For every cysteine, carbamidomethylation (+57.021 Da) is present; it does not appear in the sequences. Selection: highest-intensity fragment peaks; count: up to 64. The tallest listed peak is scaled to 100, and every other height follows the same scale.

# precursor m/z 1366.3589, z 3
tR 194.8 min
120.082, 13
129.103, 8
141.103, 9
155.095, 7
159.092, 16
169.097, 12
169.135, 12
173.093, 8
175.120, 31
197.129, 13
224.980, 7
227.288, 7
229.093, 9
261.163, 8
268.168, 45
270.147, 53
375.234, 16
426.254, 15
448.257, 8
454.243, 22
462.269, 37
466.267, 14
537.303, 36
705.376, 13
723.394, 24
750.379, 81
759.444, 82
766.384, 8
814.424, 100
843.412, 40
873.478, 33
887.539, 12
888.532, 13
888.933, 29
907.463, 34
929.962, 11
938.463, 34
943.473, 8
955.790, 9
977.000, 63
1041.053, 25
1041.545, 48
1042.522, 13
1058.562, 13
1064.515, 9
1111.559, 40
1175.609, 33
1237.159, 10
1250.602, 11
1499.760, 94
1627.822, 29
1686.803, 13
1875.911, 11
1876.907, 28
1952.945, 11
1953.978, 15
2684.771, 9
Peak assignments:
175.120	y1 +R
375.234	y3 +SI
462.269	y4 +S
759.444	y7 +PSL
873.478	y8 +N
1058.562	y10 +GQ
1499.760	y14
750.379	y14(2+)
843.412	y15(2+) +W
1952.945	y18 +PVA
977.000	y18(2+)
1111.559	y21(2+) +PAT
1064.515	b10
1250.602	b11 +W
888.933	b16(2+)
1875.911	b17 +V
938.463	b17(2+)
1041.545	y10-NH3
766.384	b14-NH3(2+)
929.962	b17-NH3(2+)
141.103	internal PA-CO
169.097	internal PA
169.135	internal VP-CO
173.093	internal AT
197.129	internal VP
229.093	internal NN
268.168	internal VPA
270.147	internal PAT
454.243	internal PVAW
466.267	internal PATPV
537.303	internal PATPVA
120.082	Imm-F
159.092	Imm-W
Candidates, best first:
1) KLFATEATSDWLNANNVPATPVAWPSQEGQNPSLSSIR, very likely
Chemical formula: C181H278N50O59 | Calculated monoisotopic mass: 4096.0290 Da | Protein's organism: Homo sapiens | Order taken from the database: K1-D10, L12-N16, P18-T20, P21-A23, P25-E28, G29-Q30, P32-L34, S36-I37

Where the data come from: Taxon: Homo sapiens. The sample: method: Q Exactive, LC-MS/MS. Fragmentation technique: HCD.